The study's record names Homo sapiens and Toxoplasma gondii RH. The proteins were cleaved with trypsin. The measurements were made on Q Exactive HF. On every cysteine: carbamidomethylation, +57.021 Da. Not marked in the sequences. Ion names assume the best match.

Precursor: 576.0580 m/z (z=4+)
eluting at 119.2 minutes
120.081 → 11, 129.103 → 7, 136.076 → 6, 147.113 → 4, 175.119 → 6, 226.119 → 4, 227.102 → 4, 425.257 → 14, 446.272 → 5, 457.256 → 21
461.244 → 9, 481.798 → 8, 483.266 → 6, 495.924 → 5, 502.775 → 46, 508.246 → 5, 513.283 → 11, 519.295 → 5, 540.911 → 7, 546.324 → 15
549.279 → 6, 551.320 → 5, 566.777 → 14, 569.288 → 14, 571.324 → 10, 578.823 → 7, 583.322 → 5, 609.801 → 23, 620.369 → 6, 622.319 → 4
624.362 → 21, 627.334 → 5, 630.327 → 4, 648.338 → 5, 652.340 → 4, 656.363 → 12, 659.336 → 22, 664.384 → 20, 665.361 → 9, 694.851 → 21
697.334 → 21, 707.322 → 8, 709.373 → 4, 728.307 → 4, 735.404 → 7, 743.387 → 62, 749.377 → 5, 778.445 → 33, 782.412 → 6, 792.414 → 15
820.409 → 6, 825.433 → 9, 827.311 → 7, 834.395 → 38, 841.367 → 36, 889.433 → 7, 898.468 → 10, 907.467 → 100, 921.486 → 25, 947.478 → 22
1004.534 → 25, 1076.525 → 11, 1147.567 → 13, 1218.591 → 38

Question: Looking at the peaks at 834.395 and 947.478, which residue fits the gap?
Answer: Observed difference: 113.083. Matching residue: leucine or isoleucine (L/I). Residue mass: 113.084.

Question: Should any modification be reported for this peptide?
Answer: Nope.

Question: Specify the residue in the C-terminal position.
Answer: Arginine [R].

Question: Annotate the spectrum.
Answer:
| m/z | ion |
|---|---|
| 175.119 | y1 |
| 569.288 | y4 |
| 697.334 | y5 |
| 834.395 | y6 |
| 947.478 | y7 |
| 1076.525 | y8 |
| 1147.567 | y9 |
| 1218.591 | y10 |
| 609.801 | y10^2+ |
| 659.336 | y11^2+ |
| 694.851 | y12^2+ |
| 743.387 | y13^2+ |
| 495.924 | y13^3+ |

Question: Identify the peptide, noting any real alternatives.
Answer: VSSLGASLTPAVAAELHQHQER, confident, 99%

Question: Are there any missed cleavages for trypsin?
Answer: It has none.

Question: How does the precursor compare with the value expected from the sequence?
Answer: +6.8 ppm, based on a calculated m/z of 576.0541.